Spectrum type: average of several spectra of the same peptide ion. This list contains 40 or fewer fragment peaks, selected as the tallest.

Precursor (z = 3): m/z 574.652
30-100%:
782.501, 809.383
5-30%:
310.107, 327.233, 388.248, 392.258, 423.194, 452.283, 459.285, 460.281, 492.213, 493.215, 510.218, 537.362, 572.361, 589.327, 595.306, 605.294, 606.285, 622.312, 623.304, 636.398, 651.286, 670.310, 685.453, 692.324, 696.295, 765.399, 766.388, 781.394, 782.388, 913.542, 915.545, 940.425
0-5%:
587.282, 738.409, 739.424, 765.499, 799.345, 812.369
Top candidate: DGHISLWMPLLAGLAK, 99%
Mods: none | Elemental formula: C80H128N20O20S | Calculated mass: 1720.9334 Da | Intensity explained: 67% | Residues whose order the peaks leave open: D1-H3, G13-K16
Marked peaks: [(388.248, "y4"), (459.285, "y5"), (572.361, "y6"), (685.453, "y7"), (782.501, "y8"), (913.542, "y9"), (310.107, "b3"), (423.194, "b4"), (510.218, "b5"), (623.304, "b6"), (809.383, "b7"), (940.425, "b8"), (492.213, "b5-H2O"), (605.294, "b6-H2O"), (595.306, "a6"), (781.394, "a7"), (452.283, "internal PLLAG")]

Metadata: Sample source (organism): Zea mays. Fragmented using CID.